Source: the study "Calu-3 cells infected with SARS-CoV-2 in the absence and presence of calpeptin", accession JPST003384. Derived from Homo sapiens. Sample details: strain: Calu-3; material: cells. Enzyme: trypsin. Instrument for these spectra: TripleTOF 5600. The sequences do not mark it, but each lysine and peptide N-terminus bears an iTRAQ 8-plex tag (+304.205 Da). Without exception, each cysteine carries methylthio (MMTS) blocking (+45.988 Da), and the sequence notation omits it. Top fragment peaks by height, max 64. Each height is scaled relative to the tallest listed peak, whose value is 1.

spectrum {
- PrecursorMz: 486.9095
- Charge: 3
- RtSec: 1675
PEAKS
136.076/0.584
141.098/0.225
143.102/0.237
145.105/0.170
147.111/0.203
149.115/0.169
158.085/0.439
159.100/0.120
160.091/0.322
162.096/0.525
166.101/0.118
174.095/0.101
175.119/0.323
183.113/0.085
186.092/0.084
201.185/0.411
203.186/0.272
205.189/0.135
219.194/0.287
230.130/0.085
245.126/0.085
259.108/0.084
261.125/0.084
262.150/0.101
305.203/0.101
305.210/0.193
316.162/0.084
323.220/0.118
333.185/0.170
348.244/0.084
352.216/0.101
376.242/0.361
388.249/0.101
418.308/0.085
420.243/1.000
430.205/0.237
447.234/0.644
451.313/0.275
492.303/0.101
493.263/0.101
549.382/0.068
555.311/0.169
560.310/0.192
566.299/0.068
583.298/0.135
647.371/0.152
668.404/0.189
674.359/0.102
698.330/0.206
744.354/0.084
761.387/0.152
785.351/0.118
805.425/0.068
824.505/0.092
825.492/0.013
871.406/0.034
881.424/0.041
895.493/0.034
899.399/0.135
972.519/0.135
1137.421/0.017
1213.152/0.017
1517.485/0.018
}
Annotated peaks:
mz,ion
175.119,y1+
262.150,y2+
333.185,y3+
447.234,y4+
560.310,y5+
674.359,y6+
761.387,y7+
420.243,b1+
583.298,b2+
698.330,b3+
785.351,b4+
899.399,b5+
245.126,y2-NH3+
316.162,y3-NH3+
430.205,y4-NH3+
744.354,y7-NH3+
555.311,a2+
871.406,a5+
136.076,immonium Y
305.210,tag ion
Possible sequences:
  DYDSNLNASR (99%)
Molecular formula: C53[13C]7H95N18[15N]O23
Calculated monoisotopic mass: 1457.7053 Da
Precursor mass error: +0.9 ppm
Protein: Inositol 1,4,5-trisphosphate-gated calcium channel ITPR3 (ITPR3, Q14573)
Protein positions: 814-823
Organism: Homo sapiens
Stretches of unproven order: none